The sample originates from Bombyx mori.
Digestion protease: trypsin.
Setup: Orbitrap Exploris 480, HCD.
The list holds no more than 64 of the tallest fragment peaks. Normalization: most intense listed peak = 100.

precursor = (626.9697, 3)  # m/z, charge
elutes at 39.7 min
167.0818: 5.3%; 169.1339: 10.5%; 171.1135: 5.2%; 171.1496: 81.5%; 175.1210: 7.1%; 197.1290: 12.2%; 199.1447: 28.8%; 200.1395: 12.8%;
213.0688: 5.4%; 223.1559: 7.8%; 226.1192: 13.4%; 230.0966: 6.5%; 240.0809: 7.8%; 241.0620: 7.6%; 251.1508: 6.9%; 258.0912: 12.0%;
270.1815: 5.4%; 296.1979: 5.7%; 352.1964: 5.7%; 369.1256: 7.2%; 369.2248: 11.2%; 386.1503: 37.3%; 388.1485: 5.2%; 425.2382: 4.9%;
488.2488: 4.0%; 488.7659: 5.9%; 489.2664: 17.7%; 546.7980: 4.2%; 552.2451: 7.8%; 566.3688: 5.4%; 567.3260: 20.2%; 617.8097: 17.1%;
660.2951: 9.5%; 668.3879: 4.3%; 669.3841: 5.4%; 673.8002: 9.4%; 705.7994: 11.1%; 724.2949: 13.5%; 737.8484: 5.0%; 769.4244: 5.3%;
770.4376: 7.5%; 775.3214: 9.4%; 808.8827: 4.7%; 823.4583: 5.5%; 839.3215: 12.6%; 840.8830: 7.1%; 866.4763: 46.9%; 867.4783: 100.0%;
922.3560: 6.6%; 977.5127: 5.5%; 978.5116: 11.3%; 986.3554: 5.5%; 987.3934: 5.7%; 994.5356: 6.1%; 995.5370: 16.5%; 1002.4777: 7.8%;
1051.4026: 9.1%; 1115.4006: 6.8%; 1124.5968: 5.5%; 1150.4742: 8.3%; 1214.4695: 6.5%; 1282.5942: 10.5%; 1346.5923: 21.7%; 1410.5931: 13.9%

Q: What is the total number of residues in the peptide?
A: 17 residues in total.

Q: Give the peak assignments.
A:
175.1210,y1
552.2451,y4
724.2949,y6
839.3215,y7
986.3554,y8
1115.4006,y9
1214.4695,y10
1410.5931,y12
705.7994,y12++
840.8830,y15++
199.1447,b2
270.1815,b3
566.3688,b6
488.2488,y4-CH4SO
660.2951,y6-CH4SO
775.3214,y7-CH4SO
922.3560,y8-CH4SO
1051.4026,y9-CH4SO
1150.4742,y10-CH4SO
1346.5923,y12-CH4SO
673.8002,y12-CH4SO++
808.8827,y15-CH4SO++
171.1496,a2
296.1979,internal-PVV
425.2382,internal-PVVE

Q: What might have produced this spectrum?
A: VVAAKPVVEM(+15.99)DGDEM(+15.99)TR
Conf.: 0.99
Probable co-eluting peptide: C(+57.02)PQPTTPTPPR (2+), giving b2 258.0912, y3 369.2248, b3 386.1503, y5 567.3260, y7 769.4244, y8 866.4763, y9 994.5356